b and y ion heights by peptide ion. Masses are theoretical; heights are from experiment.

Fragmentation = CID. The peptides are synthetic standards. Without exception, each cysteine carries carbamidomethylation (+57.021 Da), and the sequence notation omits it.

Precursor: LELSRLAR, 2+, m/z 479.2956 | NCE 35
175.119 , 0.160 <y1>
243.134 , 0.200 <b2>
246.156 , 0.030 <y2>
258.174 , 0.010 <y4^2>
301.690 , 0.030 <y5^2>
356.218 , 0.020 <b3>
358.232 , 1.000 <y6^2>
359.240 , 0.110 <y3>
422.754 , 0.070 <y7^2>
599.351 , 0.060 <b5>
602.373 , 0.030 <y5>
712.435 , 0.050 <b6>
715.457 , 0.040 <y6>
783.472 , 0.260 <b7>

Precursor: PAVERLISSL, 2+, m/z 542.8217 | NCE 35
169.097 , 0.100 <b2>
219.134 , 0.160 <y2>
268.166 , 0.060 <b3>
277.158 , 0.020 <b5^2>
306.166 , 0.230 <y3>
333.700 , 0.060 <b6^2>
390.242 , 0.180 <b7^2>
397.208 , 0.060 <b4>
419.250 , 0.080 <y4>
433.758 , 0.250 <b8^2>
477.274 , 0.360 <b9^2>
532.334 , 0.020 <y5>
553.309 , 0.060 <b5>
666.393 , 0.190 <b6>
688.435 , 0.100 <y6>
779.477 , 1.000 <b7>
817.478 , 0.220 <y7>
866.509 , 0.210 <b8>
916.546 , 0.400 <y8>
953.541 , 0.090 <b9>
987.583 , 0.110 <y9>

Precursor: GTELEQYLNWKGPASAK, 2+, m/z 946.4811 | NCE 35
288.119 , 0.011 <b3>
305.182 , 0.076 <y3>
376.219 , 0.022 <y4>
401.203 , 0.033 <b4>
473.272 , 0.207 <y5>
530.293 , 1.000 <y6>
536.301 , 0.011 <y10^2>
617.833 , 0.033 <y11^2>
658.388 , 0.391 <y7>
681.862 , 0.141 <y12^2>
710.349 , 0.033 <b12^2>
746.383 , 0.174 <y13^2>
794.394 , 0.076 <b14^2>
802.925 , 0.533 <y14^2>
821.368 , 0.185 <b7>
837.910 , 0.065 <b15^2>
844.468 , 0.467 <y8>
867.446 , 0.141 <y15^2>
873.428 , 0.185 <b16^2>
917.970 , 0.185 <y16^2>
934.452 , 0.228 <b8>
958.510 , 0.554 <y9>
1048.495 , 0.087 <b9>
1071.595 , 0.750 <y10>
1234.658 , 0.946 <y11>
1362.716 , 0.413 <y12>
1419.690 , 0.250 <b12>
1491.759 , 0.217 <y13>
1516.743 , 0.022 <b13>
1587.780 , 0.109 <b14>
1604.843 , 0.022 <y14>
1674.812 , 0.065 <b15>
1745.849 , 0.065 <b16>

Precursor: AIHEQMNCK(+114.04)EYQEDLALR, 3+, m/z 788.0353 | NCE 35
288.203 , 0.095 <y2>
322.187 , 0.143 <b3>
359.240 , 0.222 <y3>
422.730 , 0.048 <y7^2>
451.230 , 0.127 <b4>
472.324 , 0.397 <y4>
504.261 , 0.048 <y8^2>
568.783 , 0.048 <y9^2>
579.289 , 0.254 <b5>
587.351 , 0.476 <y5>
613.774 , 0.159 <b9^2>
678.295 , 0.270 <b10^2>
689.852 , 0.159 <y10^2>
710.329 , 0.333 <b6>
716.394 , 0.873 <y6>
759.827 , 0.317 <b11^2>
769.867 , 0.349 <y11^2>
824.372 , 0.619 <b7>
826.888 , 0.206 <y12^2>
844.452 , 0.826 <y7>
888.377 , 0.206 <b13^2>
892.409 , 0.286 <y13^2>
945.891 , 0.191 <b14^2>
956.438 , 0.095 <y14^2>
984.403 , 0.317 <b8>
1002.433 , 0.254 <b15^2>
1007.516 , 1.000 <y8>
1020.959 , 0.175 <y15^2>
1037.952 , 0.191 <b16^2>
1089.489 , 0.159 <y16^2>
1094.494 , 0.222 <b17^2>
1136.558 , 0.429 <y9>
1226.541 , 0.048 <b9>
1355.583 , 0.048 <b10>
1378.696 , 0.032 <y10>
1518.646 , 0.016 <b11>

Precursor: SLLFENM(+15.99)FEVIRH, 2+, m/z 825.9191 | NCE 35
312.178 , 0.470 <y2>
314.207 , 0.120 <b3>
425.262 , 0.430 <y3>
524.330 , 0.610 <y4>
531.263 , 0.010 <y8^2>
590.318 , 0.120 <b5>
595.785 , 0.070 <y9^2>
653.373 , 0.300 <y5>
669.319 , 0.660 <y10^2>
704.361 , 0.030 <b6>
725.861 , 1.000 <y11^2>
748.384 , 0.060 <b12^2>
782.403 , 0.090 <y12^2>
800.441 , 0.540 <y6>
851.397 , 0.130 <b7>
947.477 , 0.250 <y7>
998.465 , 0.120 <b8>
1061.520 , 0.520 <y8>
1127.508 , 0.140 <b9>
1190.562 , 0.380 <y9>
1226.576 , 0.220 <b10>
1337.631 , 0.440 <y10>
1339.660 , 0.250 <b11>
1450.715 , 0.040 <y11>
1495.761 , 0.540 <b12>

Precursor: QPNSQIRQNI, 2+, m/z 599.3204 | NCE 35
226.119 , 0.030 <b2>
246.145 , 0.070 <y2>
340.162 , 0.040 <b3>
374.203 , 0.070 <y3>
386.227 , 0.020 <y6^2>
412.722 , 0.040 <b7^2>
427.194 , 0.040 <b4>
476.752 , 0.020 <b8^2>
486.765 , 0.100 <y8^2>
530.305 , 1.000 <y4>
533.773 , 0.170 <b9^2>
535.291 , 0.070 <y9^2>
555.252 , 0.110 <b5>
643.389 , 0.310 <y5>
668.336 , 0.050 <b6>
771.447 , 0.070 <y6>
858.479 , 0.110 <y7>
952.496 , 0.020 <b8>
972.522 , 0.050 <y8>
1069.575 , 0.020 <y9>

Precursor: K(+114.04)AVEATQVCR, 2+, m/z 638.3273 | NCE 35
314.182 , 0.280 <b2>
335.150 , 0.220 <y2>
367.684 , 0.020 <y6^2>
413.251 , 0.620 <b3>
434.218 , 0.200 <y3>
542.293 , 0.230 <b4>
562.277 , 0.180 <y4>
613.330 , 0.210 <b5>
663.324 , 0.380 <y5>
714.378 , 0.100 <b6>
734.361 , 0.530 <y6>
842.437 , 0.120 <b7>
863.404 , 1.000 <y7>
941.505 , 0.170 <b8>
962.472 , 0.910 <y8>
1033.510 , 0.090 <y9>
1101.536 , 0.070 <b9>

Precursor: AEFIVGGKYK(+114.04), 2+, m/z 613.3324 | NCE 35
201.087 , 0.040 <b2>
261.156 , 0.150 <y1>
348.155 , 0.250 <b3>
383.216 , 0.010 <y6^2>
401.727 , 0.020 <b8^2>
424.219 , 0.210 <y2>
461.239 , 0.300 <b4>
513.293 , 0.120 <y8^2>
552.314 , 0.070 <y3>
560.308 , 0.390 <b5>
577.814 , 0.020 <y9^2>
666.357 , 1.000 <y5>
674.351 , 0.090 <b7>
765.425 , 0.650 <y6>
802.446 , 0.070 <b8>
878.509 , 0.110 <y7>
965.509 , 0.110 <b9>
1025.578 , 0.040 <y8>

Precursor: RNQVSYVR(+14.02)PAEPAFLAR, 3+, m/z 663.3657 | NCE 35
246.156 , 0.020 <y2>
271.151 , 0.010 <b2>
337.703 , 0.010 <y6^2>
359.240 , 0.020 <y3>
374.690 , 0.020 <b6^2>
399.210 , 0.020 <b3>
424.225 , 0.020 <b7^2>
486.269 , 0.110 <y9^2>
498.278 , 0.030 <b4>
506.309 , 0.030 <y4>
509.283 , 0.190 <b8^2>
557.809 , 0.020 <b9^2>
571.327 , 0.040 <y10^2>
577.346 , 0.030 <y5>
585.310 , 0.060 <b5>
593.328 , 0.070 <b10^2>
620.862 , 0.060 <y11^2>
657.849 , 1.000 <b11^2>
674.398 , 0.330 <y6>
702.393 , 0.040 <y12^2>
706.376 , 0.010 <b12^2>
741.894 , 0.190 <b13^2>
745.909 , 0.080 <y13^2>
748.374 , 0.100 <b6>
795.444 , 0.120 <y14^2>
803.441 , 0.060 <y7>
815.428 , 0.340 <b14^2>
847.442 , 0.200 <b7>
859.473 , 0.120 <y15^2>
871.970 , 0.130 <b15^2>
874.478 , 0.060 <y8>
907.489 , 0.490 <b16^2>
916.494 , 0.440 <y16^2>
971.531 , 0.390 <y9>

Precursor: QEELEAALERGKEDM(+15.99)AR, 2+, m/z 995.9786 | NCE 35
393.191 , 0.050 <y3>
508.218 , 0.030 <y4>
629.278 , 0.010 <b5>
637.261 , 0.040 <y5>
681.843 , 0.020 <y12^2>
700.315 , 0.010 <b6>
746.365 , 0.010 <y13^2>
765.356 , 0.020 <y6>
771.352 , 0.030 <b7>
802.907 , 0.020 <y14^2>
822.377 , 0.430 <y7>
867.428 , 0.080 <y15^2>
884.436 , 0.040 <b8>
931.949 , 0.020 <y16^2>
978.479 , 1.000 <y8>
1107.521 , 0.040 <y9>
1220.605 , 0.040 <y10>
1291.642 , 0.020 <y11>
1362.679 , 0.030 <y12>
1598.766 , 0.020 <b14>

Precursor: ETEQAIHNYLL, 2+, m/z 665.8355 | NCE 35
245.186 , 0.060 <y2>
488.199 , 0.020 <b4>
522.292 , 0.050 <y4>
543.746 , 0.510 <b9^2>
550.790 , 0.040 <y9^2>
559.236 , 0.040 <b5>
600.288 , 1.000 <b10^2>
601.314 , 0.030 <y10^2>
659.351 , 0.030 <y5>
772.435 , 0.030 <y6>
809.379 , 0.030 <b7>
843.472 , 0.030 <y7>
923.422 , 0.020 <b8>
971.531 , 0.010 <y8>
1086.485 , 0.390 <b9>
1199.569 , 0.030 <b10>